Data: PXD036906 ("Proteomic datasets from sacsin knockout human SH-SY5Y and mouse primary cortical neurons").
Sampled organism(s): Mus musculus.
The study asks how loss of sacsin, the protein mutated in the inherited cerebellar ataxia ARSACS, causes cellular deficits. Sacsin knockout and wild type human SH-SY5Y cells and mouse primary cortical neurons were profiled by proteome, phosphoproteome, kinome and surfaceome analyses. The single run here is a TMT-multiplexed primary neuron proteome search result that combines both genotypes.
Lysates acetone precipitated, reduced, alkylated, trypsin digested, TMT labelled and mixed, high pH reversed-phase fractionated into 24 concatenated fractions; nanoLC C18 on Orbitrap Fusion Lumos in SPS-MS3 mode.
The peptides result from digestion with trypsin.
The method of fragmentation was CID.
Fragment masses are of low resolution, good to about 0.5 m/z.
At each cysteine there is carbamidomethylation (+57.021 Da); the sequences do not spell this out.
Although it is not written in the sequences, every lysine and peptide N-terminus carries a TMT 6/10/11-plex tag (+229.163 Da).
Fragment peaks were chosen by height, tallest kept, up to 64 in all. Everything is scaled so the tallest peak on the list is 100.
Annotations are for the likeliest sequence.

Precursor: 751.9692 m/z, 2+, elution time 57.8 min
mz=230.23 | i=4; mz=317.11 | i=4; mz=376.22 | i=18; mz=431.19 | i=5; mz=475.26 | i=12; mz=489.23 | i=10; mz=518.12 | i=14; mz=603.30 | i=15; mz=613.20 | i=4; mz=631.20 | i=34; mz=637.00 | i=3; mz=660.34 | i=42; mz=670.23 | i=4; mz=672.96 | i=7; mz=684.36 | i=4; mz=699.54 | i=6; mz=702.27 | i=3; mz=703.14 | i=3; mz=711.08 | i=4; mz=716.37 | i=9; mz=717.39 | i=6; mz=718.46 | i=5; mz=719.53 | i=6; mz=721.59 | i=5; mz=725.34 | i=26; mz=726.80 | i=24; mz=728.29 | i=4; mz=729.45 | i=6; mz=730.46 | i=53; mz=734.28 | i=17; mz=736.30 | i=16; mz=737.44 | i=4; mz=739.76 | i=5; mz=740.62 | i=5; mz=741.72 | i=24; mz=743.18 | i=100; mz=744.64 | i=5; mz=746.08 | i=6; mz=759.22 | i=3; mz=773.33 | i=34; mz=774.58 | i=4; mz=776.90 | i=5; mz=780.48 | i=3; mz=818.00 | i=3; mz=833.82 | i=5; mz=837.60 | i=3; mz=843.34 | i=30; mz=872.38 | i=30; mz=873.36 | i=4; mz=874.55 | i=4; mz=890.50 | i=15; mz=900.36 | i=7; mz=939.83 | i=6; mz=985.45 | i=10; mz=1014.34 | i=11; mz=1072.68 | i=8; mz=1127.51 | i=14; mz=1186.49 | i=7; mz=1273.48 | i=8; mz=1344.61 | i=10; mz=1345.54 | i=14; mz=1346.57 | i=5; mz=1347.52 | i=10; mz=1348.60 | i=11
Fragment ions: y1 (376.22); y2 (489.23); y3 (603.30); y4 (660.34); y5 (773.33); y6 (872.38); y7 (985.45); y8 (1072.68); y9 (1186.49); b1 (317.11); b2 (431.19); b3 (518.12); b4 (631.20); b5 (730.46); b6 (843.34); b7 (900.36); b8 (1014.34); b9 (1127.51); b4-18 (613.20); a5 (702.27); parent-18^2 (743.18); y6 13C (873.36)
Proposed sequence: SNSIVLGNLK (confidence 0.99)
Calculated monoisotopic mass: 1501.9234 Da
Precursor mass error: +0.3 ppm
Intensity explained: 58%
Cleavages seen: 9 of 9
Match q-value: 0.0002
Measured neutral mass: 1501.924 Da
Order not shown by the fragments: none